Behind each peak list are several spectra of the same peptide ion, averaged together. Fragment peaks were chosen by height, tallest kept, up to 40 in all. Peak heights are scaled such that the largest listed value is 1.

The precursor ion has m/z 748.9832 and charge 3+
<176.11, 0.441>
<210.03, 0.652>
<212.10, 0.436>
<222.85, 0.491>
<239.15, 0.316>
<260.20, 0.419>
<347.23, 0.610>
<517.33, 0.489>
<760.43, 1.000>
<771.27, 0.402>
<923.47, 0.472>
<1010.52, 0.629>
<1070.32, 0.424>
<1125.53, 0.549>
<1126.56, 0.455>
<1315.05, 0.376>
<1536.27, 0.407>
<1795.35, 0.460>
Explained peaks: y2 260.20, y3 347.23, y5 517.33, y7 760.43, y8 923.47, y9 1010.52, y10 1125.53, b7 771.27
Hits:
1) MDGHTDNYGEDSYNEGLSLK (0.90)
Calculated mass: 2243.9277 Da | Matched intensity: 51% | Source protein: Putative lipoprotein YfiB (yfiB, P07021) | Position in protein: 88-107 | Species: Escherichia coli

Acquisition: Biological source: Escherichia coli. Fragmentation was done with HCD.